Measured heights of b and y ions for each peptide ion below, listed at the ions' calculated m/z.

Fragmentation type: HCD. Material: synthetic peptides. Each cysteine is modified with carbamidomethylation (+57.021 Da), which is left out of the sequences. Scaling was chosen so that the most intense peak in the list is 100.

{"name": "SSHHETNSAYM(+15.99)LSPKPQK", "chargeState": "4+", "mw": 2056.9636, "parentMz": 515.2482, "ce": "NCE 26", "peaks": [[147.113, 19, "y1"], [175.071, 12, "b2"], [289.620, 19, "b5 2+"], [299.190, 12, "y5 2+"], [340.143, 50, "b6 2+"], [342.706, 12, "y6 2+"], [372.224, 44, "y3"], [397.165, 56, "b7 2+"], [421.168, 25, "b11 3+"], [422.557, 6, "y11 3+"], [440.681, 50, "b8 2+"], [449.189, 19, "b4"], [472.765, 19, "y8 2+"], [476.199, 38, "b9 2+"], [487.874, 25, "b13 3+"], [554.297, 100, "y9 2+"], [557.731, 50, "b10 2+"], [578.232, 19, "b5"], [582.954, 12, "y15 3+"], [589.816, 50, "y10 2+"], [597.372, 94, "y5"], [628.640, 31, "y16 3+"], [631.249, 75, "b11 2+"], [633.332, 69, "y11 2+"], [657.651, 6, "y17 3+"], [679.279, 12, "b6"], [684.404, 31, "y6"], [687.791, 12, "b12 2+"], [690.353, 38, "y12 2+"], [740.877, 6, "y13 2+"], [797.488, 25, "y7"], [951.391, 6, "b9"]]}

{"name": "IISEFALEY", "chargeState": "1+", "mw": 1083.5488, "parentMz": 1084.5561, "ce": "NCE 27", "peaks": [[227.175, 13, "b2"], [311.124, 5, "y2"], [314.207, 6, "b3"], [424.208, 6, "y3"], [443.250, 22, "b4"], [495.245, 3, "y4"], [590.318, 18, "b5"], [642.313, 6, "y5"], [661.356, 100, "b6"], [774.440, 21, "b7"], [903.482, 12, "b8"]]}

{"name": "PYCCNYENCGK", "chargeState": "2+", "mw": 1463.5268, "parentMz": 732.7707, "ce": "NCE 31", "peaks": [[147.113, 14, "y1"], [204.134, 44, "y2"], [261.123, 95, "b2"], [364.165, 68, "y3"], [421.154, 58, "b3"], [478.208, 79, "y4"], [581.185, 15, "b4"], [602.713, 25, "y9 2+"], [607.250, 56, "y5"], [684.244, 12, "y10 2+"], [695.228, 13, "b5"], [770.314, 45, "y6"], [858.291, 14, "b6"], [884.357, 45, "y7"], [987.333, 12, "b7"], [1044.387, 72, "y8"], [1101.376, 4, "b8"], [1204.418, 100, "y9"], [1367.481, 39, "y10"]]}

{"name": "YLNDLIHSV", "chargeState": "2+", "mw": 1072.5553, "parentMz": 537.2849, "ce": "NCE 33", "peaks": [[118.086, 3, "y1"], [205.118, 7, "y2"], [228.134, 4, "y4 2+"], [277.155, 25, "b2"], [342.177, 100, "y3"], [391.198, 3, "b3"], [455.261, 18, "y4"], [506.225, 5, "b4"], [568.345, 11, "y5"], [619.309, 2, "b5"], [683.372, 14, "y6"], [797.415, 62, "y7"], [910.499, 18, "y8"]]}

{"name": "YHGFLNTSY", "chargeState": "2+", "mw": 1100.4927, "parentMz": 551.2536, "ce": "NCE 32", "peaks": [[182.081, 100, "y1"], [269.113, 36, "y2"], [301.130, 36, "b2"], [358.151, 15, "b3"], [417.201, 4, "b7 2+"], [505.219, 19, "b4"], [618.303, 29, "b5"], [732.346, 27, "b6"], [833.394, 13, "b7"], [920.426, 7, "b8"]]}

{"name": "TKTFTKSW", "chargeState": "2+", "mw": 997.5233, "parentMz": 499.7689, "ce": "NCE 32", "peaks": [[205.097, 22, "y1"], [230.150, 100, "b2"], [292.129, 20, "y2"], [331.198, 11, "b3"], [397.724, 2, "b7 2+"], [420.224, 25, "y3"], [449.245, 14, "y7 2+"], [478.266, 15, "b4"], [521.272, 27, "y4"], [579.314, 3, "b5"], [668.340, 21, "y5"], [707.409, 4, "b6"], [769.388, 59, "y6"], [794.441, 6, "b7"], [897.483, 2, "y7"]]}

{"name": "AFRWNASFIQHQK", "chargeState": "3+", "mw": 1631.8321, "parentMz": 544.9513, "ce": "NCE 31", "peaks": [[147.113, 41, "y1"], [206.619, 3, "y3 2+"], [219.113, 6, "b2"], [270.648, 4, "y4 2+"], [275.171, 22, "y2"], [327.190, 21, "y5 2+"], [338.172, 19, "b5 2+"], [373.690, 27, "b6 2+"], [375.214, 12, "b3"], [400.724, 28, "y6 2+"], [412.230, 63, "y3"], [417.206, 16, "b7 2+"], [444.240, 24, "y7 2+"], [479.759, 3, "y8 2+"], [490.741, 6, "b8 2+"], [536.780, 8, "y9 2+"], [540.289, 67, "y4"], [561.293, 13, "b4"], [629.820, 4, "y10 2+"], [653.373, 100, "y5"], [675.336, 57, "b5"], [679.841, 23, "b11 2+"], [707.871, 10, "y11 2+"], [743.871, 10, "b12 2+"], [746.373, 55, "b6"], [781.405, 9, "y12 2+"], [800.441, 77, "y6"], [833.405, 72, "b7"], [887.473, 48, "y7"], [958.510, 7, "y8"], [980.474, 53, "b8"], [1093.558, 11, "b9"], [1221.616, 11, "b10"]]}

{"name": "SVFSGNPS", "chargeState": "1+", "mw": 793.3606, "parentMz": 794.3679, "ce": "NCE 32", "peaks": [[187.108, 24, "b2"], [203.103, 100, "y2"], [317.146, 7, "y3"], [334.176, 18, "b3"], [421.208, 6, "b4"], [461.199, 3, "y5"], [478.230, 3, "b5"], [592.273, 7, "b6"], [608.267, 4, "y6"]]}

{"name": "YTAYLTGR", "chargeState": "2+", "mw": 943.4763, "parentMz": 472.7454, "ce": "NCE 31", "peaks": [[175.119, 7, "y1"], [232.140, 3, "y2"], [265.118, 14, "b2"], [333.188, 15, "y3"], [336.155, 4, "b3"], [446.272, 29, "y4"], [609.336, 43, "y5"], [680.373, 100, "y6"], [781.420, 33, "y7"]]}

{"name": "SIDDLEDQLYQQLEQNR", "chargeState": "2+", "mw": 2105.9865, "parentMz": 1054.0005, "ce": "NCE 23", "peaks": [[175.119, 19, "y1"], [289.162, 33, "y2"], [417.220, 57, "y3"], [431.177, 14, "b4"], [544.261, 17, "b5"], [546.263, 84, "y4"], [659.347, 52, "y5"], [660.339, 5, "y10 2+"], [673.304, 19, "b6"], [787.406, 59, "y6"], [788.331, 16, "b7"], [838.916, 6, "y13 2+"], [896.429, 10, "y14 2+"], [915.464, 100, "y7"], [953.943, 19, "y15 2+"], [1029.474, 54, "b9"], [1078.528, 100, "y8"], [1191.612, 40, "y9"], [1192.537, 38, "b10"], [1319.670, 22, "y10"], [1320.595, 30, "b11"], [1434.697, 22, "y11"], [1448.654, 19, "b12"], [1561.738, 16, "b13"], [1563.740, 13, "y12"], [1690.781, 5, "b14"]]}

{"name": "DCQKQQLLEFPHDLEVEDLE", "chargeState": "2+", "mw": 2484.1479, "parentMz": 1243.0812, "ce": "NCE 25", "peaks": [[148.060, 2, "y1"], [276.065, 5, "b2"], [404.123, 10, "b3"], [505.214, 4, "y4"], [532.218, 8, "b4"], [604.282, 7, "y5"], [660.277, 14, "b5"], [733.325, 7, "y6"], [788.336, 16, "b6"], [820.380, 6, "b13 2+"], [846.409, 9, "y7"], [876.922, 6, "b14 2+"], [901.420, 28, "b7"], [941.444, 24, "b15 2+"], [961.436, 3, "y8"], [990.978, 47, "b16 2+"], [1014.504, 31, "b8"], [1041.523, 11, "y17 2+"], [1055.499, 56, "b17 2+"], [1098.495, 9, "y9"], [1105.552, 8, "y18 2+"], [1113.013, 100, "b18 2+"], [1143.546, 48, "b9"], [1169.555, 95, "b19 2+"], [1185.568, 32, "y19 2+"], [1195.548, 67, "y10"], [1290.615, 39, "b10"], [1342.616, 24, "y11"], [1387.667, 2, "b11"], [1471.659, 4, "y12"]]}

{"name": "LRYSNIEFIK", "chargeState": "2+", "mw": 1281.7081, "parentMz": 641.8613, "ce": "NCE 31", "peaks": [[147.113, 45, "y1"], [260.197, 28, "y2"], [270.192, 3, "b2"], [374.211, 4, "b6 2+"], [407.265, 20, "y3"], [438.732, 15, "b7 2+"], [512.267, 6, "b8 2+"], [536.308, 6, "y4"], [634.331, 14, "b5"], [747.415, 22, "b6"], [850.467, 3, "y7"], [876.457, 100, "b7"], [1013.530, 11, "y8"], [1023.526, 82, "b8"], [1136.610, 32, "b9"]]}

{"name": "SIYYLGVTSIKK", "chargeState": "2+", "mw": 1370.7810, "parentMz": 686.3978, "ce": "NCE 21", "peaks": [[147.113, 7, "y1"], [201.123, 21, "b2"], [275.208, 6, "y2"], [364.187, 29, "b3"], [388.292, 2, "y3"], [475.324, 6, "y4"], [504.808, 6, "y9 2+"], [527.250, 22, "b4"], [576.372, 12, "y5"], [586.340, 100, "y10 2+"], [640.334, 11, "b5"], [642.882, 2, "y11 2+"], [675.440, 9, "y6"], [697.356, 4, "b6"], [732.461, 72, "y7"], [796.424, 4, "b7"], [845.545, 36, "y8"], [897.472, 3, "b8"], [1008.609, 29, "y9"], [1171.672, 36, "y10"]]}

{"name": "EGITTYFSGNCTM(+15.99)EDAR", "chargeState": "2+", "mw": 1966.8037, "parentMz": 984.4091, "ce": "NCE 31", "peaks": [[175.119, 14, "y1"], [187.071, 26, "b2"], [246.156, 74, "y2"], [300.155, 21, "b3"], [361.183, 17, "y3"], [401.203, 18, "b4"], [490.226, 12, "y4"], [502.251, 9, "b5"], [535.206, 2, "y9 2+"], [578.721, 2, "y10 2+"], [652.256, 7, "y11 2+"], [665.314, 8, "b6"], [733.787, 5, "y12 2+"], [738.309, 14, "y6"], [812.383, 2, "b7"], [898.339, 18, "y7"], [1012.382, 16, "y8"], [1069.404, 63, "y9"], [1156.436, 100, "y10"], [1303.504, 82, "y11"], [1466.568, 28, "y12"], [1567.615, 12, "y13"], [1668.663, 2, "y14"]]}